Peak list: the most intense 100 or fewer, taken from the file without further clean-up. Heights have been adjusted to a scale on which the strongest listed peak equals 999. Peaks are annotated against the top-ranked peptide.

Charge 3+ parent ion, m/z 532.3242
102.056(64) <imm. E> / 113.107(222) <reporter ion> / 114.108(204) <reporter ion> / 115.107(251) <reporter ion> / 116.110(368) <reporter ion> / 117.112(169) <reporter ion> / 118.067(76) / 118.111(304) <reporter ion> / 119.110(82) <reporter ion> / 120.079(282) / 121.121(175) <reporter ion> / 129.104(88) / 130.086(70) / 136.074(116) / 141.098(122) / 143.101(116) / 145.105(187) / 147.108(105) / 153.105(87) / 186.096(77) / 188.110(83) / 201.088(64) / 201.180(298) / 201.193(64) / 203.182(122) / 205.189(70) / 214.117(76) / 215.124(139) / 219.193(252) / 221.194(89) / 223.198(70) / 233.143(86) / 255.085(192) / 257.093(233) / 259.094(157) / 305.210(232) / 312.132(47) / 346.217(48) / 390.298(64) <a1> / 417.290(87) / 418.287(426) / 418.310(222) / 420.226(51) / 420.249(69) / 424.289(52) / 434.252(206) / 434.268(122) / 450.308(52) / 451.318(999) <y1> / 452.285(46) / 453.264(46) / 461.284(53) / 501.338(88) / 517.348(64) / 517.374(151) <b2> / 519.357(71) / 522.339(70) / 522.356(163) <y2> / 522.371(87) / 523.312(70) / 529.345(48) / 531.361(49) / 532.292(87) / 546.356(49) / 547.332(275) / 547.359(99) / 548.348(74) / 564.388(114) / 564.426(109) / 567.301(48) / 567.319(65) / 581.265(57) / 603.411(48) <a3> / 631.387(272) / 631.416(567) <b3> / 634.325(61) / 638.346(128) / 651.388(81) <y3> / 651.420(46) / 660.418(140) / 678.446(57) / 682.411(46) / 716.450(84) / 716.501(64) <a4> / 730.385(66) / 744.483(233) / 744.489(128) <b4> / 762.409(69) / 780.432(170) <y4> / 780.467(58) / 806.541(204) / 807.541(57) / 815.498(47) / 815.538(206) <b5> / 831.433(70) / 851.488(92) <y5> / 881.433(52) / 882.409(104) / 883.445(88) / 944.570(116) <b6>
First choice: [iTRAQ8plex]-IVNLAEEAK[iTRAQ8plex] [99%]
Precursor mass error: -2.7 ppm; Share of listed intensity explained: 36%; Backbone bonds with an ion: 7 of 8

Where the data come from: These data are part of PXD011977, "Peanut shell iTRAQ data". The specimen is from Arachis hypogaea. Conditions of this sample: run type: fraction series; material: shell; extract: high-pH reversed-phase peptide fraction; itraq channels: mixed treatment conditions. Protein cleavage by trypsin. Analysis was carried out on TripleTOF 5600.